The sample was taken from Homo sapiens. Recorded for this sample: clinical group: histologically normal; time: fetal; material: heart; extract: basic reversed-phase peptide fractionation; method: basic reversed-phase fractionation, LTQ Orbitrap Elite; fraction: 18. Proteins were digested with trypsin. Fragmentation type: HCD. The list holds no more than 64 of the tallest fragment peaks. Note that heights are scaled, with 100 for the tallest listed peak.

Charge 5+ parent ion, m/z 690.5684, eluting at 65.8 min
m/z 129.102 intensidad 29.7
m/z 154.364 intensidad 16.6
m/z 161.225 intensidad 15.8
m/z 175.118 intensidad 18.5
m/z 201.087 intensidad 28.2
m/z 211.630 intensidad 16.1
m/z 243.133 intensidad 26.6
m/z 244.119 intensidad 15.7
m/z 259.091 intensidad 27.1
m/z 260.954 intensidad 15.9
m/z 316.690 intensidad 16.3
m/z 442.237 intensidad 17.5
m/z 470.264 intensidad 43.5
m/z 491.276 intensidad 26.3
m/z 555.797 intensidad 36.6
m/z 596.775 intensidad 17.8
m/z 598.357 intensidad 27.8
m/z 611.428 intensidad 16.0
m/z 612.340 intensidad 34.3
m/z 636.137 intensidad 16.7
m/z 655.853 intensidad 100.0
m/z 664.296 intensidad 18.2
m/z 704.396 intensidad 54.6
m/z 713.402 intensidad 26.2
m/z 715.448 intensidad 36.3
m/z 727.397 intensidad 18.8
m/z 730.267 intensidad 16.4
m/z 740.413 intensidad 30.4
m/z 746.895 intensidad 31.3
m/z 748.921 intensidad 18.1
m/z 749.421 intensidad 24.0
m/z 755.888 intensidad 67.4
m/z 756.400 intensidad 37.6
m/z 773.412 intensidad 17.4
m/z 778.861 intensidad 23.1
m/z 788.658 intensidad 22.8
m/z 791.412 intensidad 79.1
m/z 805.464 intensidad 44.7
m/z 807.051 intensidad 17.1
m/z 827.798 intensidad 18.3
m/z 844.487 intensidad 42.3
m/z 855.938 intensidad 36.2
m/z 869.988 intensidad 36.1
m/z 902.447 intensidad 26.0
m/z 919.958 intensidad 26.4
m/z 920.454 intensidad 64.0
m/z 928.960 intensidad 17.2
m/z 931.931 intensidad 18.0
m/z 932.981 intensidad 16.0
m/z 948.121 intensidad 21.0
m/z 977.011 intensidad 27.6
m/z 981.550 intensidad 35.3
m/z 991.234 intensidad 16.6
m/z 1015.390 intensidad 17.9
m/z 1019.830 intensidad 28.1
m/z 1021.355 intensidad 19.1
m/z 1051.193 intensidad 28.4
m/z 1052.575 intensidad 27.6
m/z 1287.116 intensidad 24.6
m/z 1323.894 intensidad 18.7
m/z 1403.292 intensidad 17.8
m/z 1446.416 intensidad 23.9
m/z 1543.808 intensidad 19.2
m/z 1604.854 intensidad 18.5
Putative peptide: KQLEVEKLELQSALEEAEASLEHEEGKILR
Certainty: 0.99
Formula: C149H250N40O53; Share of listed intensity explained: 56%; Taxon: Homo sapiens
Annotation:
m/z 129.102 intensidad 29.7 "?"
m/z 154.364 intensidad 16.6 "?"
m/z 161.225 intensidad 15.8 "?"
m/z 175.118 intensidad 18.5 "y1"
m/z 201.087 intensidad 28.2 "int(EA)"
m/z 211.630 intensidad 16.1 "?"
m/z 243.133 intensidad 26.6 "int(LE)"
m/z 244.119 intensidad 15.7 "?"
m/z 259.091 intensidad 27.1 "int(EE)"
m/z 260.954 intensidad 15.9 "?"
m/z 316.690 intensidad 16.3 "?"
m/z 442.237 intensidad 17.5 "?"
m/z 470.264 intensidad 43.5 "?"
m/z 491.276 intensidad 26.3 "y8²⁺"
m/z 555.797 intensidad 36.6 "y9²⁺"
m/z 596.775 intensidad 17.8 "?"
m/z 598.357 intensidad 27.8 "b5"
m/z 611.428 intensidad 16.0 "?"
m/z 612.340 intensidad 34.3 "y10²⁺"
m/z 636.137 intensidad 16.7 "?"
m/z 655.853 intensidad 100.0 "y11²⁺"
m/z 664.296 intensidad 18.2 "?"
m/z 704.396 intensidad 54.6 "b12-H2O²⁺"
m/z 713.402 intensidad 26.2 "b12²⁺"
m/z 715.448 intensidad 36.3 "y6"
m/z 727.397 intensidad 18.8 "b6"
m/z 730.267 intensidad 16.4 "?"
m/z 740.413 intensidad 30.4 "b13-NH3²⁺"
m/z 746.895 intensidad 31.3 "y13-H2O²⁺"
m/z 748.921 intensidad 18.1 "b13²⁺"
m/z 749.421 intensidad 24.0 "b13²⁺ M+1"
m/z 755.888 intensidad 67.4 "y13²⁺"
m/z 756.400 intensidad 37.6 "?"
m/z 773.412 intensidad 17.4 "?"
m/z 778.861 intensidad 23.1 "?"
m/z 788.658 intensidad 22.8 "?"
m/z 791.412 intensidad 79.1 "y14²⁺"
m/z 805.464 intensidad 44.7 "b14²⁺"
m/z 807.051 intensidad 17.1 "?"
m/z 827.798 intensidad 18.3 "?"
m/z 844.487 intensidad 42.3 "y7"
m/z 855.938 intensidad 36.2 "y15²⁺"
m/z 869.988 intensidad 36.1 "b15²⁺"
m/z 902.447 intensidad 26.0 "?"
m/z 919.958 intensidad 26.4 "?"
m/z 920.454 intensidad 64.0 "y16²⁺"
m/z 928.960 intensidad 17.2 "?"
m/z 931.931 intensidad 18.0 "?"
m/z 932.981 intensidad 16.0 "?"
m/z 948.121 intensidad 21.0 "?"
m/z 977.011 intensidad 27.6 "y17²⁺"
m/z 981.550 intensidad 35.3 "y8"
m/z 991.234 intensidad 16.6 "?"
m/z 1015.390 intensidad 17.9 "?"
m/z 1019.830 intensidad 28.1 "?"
m/z 1021.355 intensidad 19.1 "?"
m/z 1051.193 intensidad 28.4 "?"
m/z 1052.575 intensidad 27.6 "?"
m/z 1287.116 intensidad 24.6 "?"
m/z 1323.894 intensidad 18.7 "?"
m/z 1403.292 intensidad 17.8 "?"
m/z 1446.416 intensidad 23.9 "?"
m/z 1543.808 intensidad 19.2 "?"
m/z 1604.854 intensidad 18.5 "?"